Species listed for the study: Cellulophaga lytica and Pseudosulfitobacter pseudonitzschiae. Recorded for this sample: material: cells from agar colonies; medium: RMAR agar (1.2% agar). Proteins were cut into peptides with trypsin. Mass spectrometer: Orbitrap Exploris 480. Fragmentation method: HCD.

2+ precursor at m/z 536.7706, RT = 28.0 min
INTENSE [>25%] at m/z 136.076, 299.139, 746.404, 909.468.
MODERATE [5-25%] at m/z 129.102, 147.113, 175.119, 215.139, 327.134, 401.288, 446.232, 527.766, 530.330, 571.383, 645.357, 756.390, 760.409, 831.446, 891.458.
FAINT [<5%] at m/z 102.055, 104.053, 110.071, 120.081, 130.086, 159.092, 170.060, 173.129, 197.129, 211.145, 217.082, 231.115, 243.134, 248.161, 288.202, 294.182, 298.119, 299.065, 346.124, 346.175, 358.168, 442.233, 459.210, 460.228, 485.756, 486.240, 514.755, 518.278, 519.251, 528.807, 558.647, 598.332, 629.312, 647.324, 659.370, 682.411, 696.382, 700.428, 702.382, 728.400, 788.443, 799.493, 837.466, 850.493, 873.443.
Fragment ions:
102.055  imm. E
136.076  imm. Y
175.119  y1
215.139  internal-EL-CO
217.082  internal-TD
243.134  internal-EL
288.202  y2
299.139  a2
327.134  b2
346.124  internal-TDE
401.288  y3
446.232  y7-H2O(2+)
459.210  internal-TDEL
527.766  precursor-H2O(2+)
530.330  y4
645.357  y5
728.400  y6-H2O
746.404  y6
891.458  y7-H2O
909.468  y7
Top candidate: YYTDELLR, very high
Modified residues: none
Chemical formula: C49H73N11O16
Theoretical neutral mass: 1071.5237 Da
Error: +2.8 ppm
Backbone bonds with an ion: 7 of 7
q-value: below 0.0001